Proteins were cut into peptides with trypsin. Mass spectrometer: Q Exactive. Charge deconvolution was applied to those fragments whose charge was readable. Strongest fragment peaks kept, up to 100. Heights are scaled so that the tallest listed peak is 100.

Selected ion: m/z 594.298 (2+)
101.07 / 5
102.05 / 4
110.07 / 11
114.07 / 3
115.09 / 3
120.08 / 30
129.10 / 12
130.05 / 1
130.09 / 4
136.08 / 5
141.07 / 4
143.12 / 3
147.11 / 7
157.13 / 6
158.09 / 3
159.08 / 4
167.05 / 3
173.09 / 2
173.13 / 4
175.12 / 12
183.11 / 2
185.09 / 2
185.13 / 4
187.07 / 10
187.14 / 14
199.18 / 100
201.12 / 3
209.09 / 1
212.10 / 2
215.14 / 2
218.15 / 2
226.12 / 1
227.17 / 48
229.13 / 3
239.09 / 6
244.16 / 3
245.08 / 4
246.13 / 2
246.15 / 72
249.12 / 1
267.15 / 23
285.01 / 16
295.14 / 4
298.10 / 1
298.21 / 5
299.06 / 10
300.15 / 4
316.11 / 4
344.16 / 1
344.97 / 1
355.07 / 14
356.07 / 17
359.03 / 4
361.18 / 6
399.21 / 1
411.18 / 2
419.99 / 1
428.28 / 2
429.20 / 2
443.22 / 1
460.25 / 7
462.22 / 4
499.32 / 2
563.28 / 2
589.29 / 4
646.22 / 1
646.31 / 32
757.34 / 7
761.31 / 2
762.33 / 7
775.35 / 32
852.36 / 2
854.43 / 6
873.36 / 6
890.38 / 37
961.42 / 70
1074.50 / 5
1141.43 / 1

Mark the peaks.
199.18: a2 | 246.15: y2 | 961.42: y9 | 227.17: b2 | 890.38: y8 | 775.35: y7 | 646.31: y6 | 175.12: y1 | 187.07: internal-AD | 460.25: y4 | 757.34: y7-H2O | 361.18: y3 | 157.13: internal-LA-CO | 873.36: y8-NH3 | 1074.50: y10 | 298.21: b3 | 185.13: internal-LA | 245.08: internal-DE | 300.15: internal-LAD | 589.29: y5 | 159.08: internal-AD-CO | 102.05: Imm-E | 316.11: internal-ADE | 229.13: y2-NH3 | 158.09: y1-NH3 | 298.10: internal-ADE-H2O | 344.16: y3-NH3 | 443.22: y4-NH3

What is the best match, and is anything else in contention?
{"LLADEGEVDAR": "near certain, 99%"}

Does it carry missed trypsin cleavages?
No.

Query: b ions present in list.
b2 and b3.

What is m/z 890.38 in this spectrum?
For m/z 890.38, the assignment is y8: the last 8 residues (DEGEVDAR), charge 1+.

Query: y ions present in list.
y1, y2, y3, y4, y5, y6, y7, y8, y9 and y10.